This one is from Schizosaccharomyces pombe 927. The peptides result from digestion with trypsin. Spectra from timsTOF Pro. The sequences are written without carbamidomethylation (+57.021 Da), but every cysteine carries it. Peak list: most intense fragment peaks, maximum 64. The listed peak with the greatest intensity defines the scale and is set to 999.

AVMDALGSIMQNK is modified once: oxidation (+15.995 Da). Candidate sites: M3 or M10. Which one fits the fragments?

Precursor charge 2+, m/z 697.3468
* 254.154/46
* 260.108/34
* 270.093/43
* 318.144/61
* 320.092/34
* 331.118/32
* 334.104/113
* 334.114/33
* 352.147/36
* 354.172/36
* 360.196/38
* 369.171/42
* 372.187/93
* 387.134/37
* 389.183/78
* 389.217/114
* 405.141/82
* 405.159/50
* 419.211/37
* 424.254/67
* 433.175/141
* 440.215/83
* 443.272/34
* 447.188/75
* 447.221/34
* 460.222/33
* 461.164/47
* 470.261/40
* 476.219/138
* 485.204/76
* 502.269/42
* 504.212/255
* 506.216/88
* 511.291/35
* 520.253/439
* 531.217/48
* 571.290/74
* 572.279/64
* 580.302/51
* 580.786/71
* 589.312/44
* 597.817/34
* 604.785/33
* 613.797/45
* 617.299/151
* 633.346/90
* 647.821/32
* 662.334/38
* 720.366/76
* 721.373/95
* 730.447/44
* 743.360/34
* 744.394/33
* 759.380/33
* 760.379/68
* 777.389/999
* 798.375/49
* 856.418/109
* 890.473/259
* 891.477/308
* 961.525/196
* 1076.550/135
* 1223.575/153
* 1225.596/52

Result: site M3, AVM[+15.9949]DALGSIMQNK. Ion(s) y4+ at 520.253, y7+ at 777.389 and y8+ at 890.473: match for M3, no match for M10.

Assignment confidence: very strong, 99%
Matched peaks: int(MQ) at 260.11, b3+ at 318.14, int(M[+15.9949]DA) at 334.10, y3-NH3+ at 372.19, int(GSIM) at 389.18, y3+ at 389.22, b4+ at 433.18, b5-CH4SO+ at 440.22, int(M[+15.9949]DAL) at 447.19, int(SIMQ) at 460.22, a5+ at 476.22, b5+ at 504.21, y4+ at 520.25, b6+ at 617.30, y5+ at 633.35, y6+ at 720.37, y7-H2O+ at 759.38, y7-NH3+ at 760.38, y7+ at 777.39, b9-H2O+ at 856.42, y8+ at 890.47, y9+ at 961.53, y10+ at 1076.55, y11+ at 1223.58